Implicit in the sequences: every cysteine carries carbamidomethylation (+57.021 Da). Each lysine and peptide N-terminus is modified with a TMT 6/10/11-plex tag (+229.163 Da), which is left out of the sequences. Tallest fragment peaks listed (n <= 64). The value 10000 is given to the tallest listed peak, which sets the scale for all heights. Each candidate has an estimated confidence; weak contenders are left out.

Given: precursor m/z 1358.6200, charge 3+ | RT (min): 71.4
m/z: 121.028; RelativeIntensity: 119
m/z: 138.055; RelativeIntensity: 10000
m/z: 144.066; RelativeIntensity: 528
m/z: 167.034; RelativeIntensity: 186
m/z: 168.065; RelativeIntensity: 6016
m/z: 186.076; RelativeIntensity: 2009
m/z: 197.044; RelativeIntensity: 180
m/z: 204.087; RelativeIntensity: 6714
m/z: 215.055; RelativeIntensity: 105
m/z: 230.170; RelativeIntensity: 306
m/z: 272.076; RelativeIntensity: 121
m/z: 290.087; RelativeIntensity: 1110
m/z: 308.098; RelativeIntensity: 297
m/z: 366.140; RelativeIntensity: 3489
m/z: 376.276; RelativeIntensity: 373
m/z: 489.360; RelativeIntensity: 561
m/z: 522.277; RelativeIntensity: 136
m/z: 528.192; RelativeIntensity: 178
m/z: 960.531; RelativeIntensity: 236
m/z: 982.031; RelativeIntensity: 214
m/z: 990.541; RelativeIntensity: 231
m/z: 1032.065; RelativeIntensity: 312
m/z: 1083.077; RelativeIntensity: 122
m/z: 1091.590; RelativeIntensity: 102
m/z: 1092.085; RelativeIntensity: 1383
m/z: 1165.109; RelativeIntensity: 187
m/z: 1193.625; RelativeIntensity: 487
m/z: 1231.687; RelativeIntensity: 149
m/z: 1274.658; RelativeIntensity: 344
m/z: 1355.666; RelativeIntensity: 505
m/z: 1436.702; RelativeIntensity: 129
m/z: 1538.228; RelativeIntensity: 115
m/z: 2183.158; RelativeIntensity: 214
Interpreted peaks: 376.276 -> y1 +K | 489.360 -> y2 +I | 960.531 -> y6 | 1231.687 -> y9 +SAI | 522.277 -> b2 +YE | 138.055 -> oxonium HexNAc fragment | 144.066 -> oxonium HexNAc fragment | 168.065 -> oxonium HexNAc-2H2O | 186.076 -> oxonium HexNAc-H2O | 204.087 -> oxonium HexNAc | 366.140 -> oxonium HexHexNAc | 528.192 -> oxonium Hex2HexNAc | 990.541 -> Y0 2+ | 1092.085 -> Y1 2+ | 1165.109 -> Y1+Fuc 2+ | 1193.625 -> Y2 2+ | 1274.658 -> Y3 2+ | 1355.666 -> Y4 2+ | 1436.702 -> Y5 2+ | 2183.158 -> Y1 | 230.170 -> cleaved tag
First choice: YENLSAINNQDIK plus an N-glycan near 2093 Da; its composition is open, taking the precursor as the M+1 isotope peak
Estimated probability: 0.90

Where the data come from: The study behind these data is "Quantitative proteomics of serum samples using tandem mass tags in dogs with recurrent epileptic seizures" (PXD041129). The sample was obtained from Canis lupus. Recorded for this sample: material: serum. The protease here was trypsin. Data acquired on Q Exactive.